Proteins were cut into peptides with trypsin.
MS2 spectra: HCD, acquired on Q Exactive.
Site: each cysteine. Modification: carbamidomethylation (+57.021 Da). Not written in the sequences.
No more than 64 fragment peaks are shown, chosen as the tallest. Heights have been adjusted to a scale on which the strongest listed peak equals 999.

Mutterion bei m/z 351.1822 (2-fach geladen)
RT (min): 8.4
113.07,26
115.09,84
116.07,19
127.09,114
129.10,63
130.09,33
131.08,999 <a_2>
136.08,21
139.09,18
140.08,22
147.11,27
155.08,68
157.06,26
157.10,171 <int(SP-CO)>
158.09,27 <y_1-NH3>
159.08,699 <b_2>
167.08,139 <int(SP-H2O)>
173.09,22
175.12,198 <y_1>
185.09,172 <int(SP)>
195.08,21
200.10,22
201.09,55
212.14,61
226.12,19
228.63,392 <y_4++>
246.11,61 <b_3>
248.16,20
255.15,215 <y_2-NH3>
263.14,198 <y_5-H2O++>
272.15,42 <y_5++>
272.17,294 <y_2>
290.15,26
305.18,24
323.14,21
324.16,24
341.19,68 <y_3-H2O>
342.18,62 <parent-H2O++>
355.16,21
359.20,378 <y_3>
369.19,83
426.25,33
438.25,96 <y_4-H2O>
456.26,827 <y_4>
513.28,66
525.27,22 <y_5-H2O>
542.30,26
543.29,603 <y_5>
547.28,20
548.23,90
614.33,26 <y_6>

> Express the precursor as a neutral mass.
Mass (neutral) 700.350 Da, computed as (m/z − 1.00728) × 2.

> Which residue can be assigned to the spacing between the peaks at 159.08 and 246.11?
Measured gap 87.03 versus residue mass 87.03: a match to serine (S).

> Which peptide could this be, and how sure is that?
SASPSPR
Conf.: 99%

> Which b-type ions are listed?
b2 and b3.

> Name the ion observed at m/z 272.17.
The peak at m/z 272.17 belongs to y_2, i.e. the last 2 residues (PR), charge 1+.

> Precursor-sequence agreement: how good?
That is an error of -0.8 ppm, since the calculated m/z is 351.1825.